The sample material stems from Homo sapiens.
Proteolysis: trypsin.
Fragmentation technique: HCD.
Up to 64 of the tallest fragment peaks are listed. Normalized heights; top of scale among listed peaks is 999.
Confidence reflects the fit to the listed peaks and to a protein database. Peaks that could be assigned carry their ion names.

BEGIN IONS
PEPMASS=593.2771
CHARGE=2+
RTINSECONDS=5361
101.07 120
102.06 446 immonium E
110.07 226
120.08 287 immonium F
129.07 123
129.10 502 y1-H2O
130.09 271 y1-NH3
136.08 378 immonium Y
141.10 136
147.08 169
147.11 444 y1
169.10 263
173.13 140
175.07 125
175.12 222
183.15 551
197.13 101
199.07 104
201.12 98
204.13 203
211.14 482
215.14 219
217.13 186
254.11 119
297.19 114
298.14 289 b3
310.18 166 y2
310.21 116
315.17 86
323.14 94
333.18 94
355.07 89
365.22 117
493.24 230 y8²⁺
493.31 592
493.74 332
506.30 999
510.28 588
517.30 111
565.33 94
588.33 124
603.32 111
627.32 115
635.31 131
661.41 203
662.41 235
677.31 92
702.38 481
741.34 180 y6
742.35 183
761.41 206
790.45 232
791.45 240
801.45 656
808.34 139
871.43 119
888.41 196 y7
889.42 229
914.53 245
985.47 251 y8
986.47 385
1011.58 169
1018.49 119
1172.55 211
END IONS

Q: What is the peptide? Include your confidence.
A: AEPFDNTTYK
Match confidence: 0.99
Could also be: none

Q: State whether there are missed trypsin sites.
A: Missed cleavages: none.

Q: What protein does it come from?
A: NADH dehydrogenase [ubiquinone] flavoprotein 3, mitochondrial (NDUFV3, P56181), residues 63 to 72.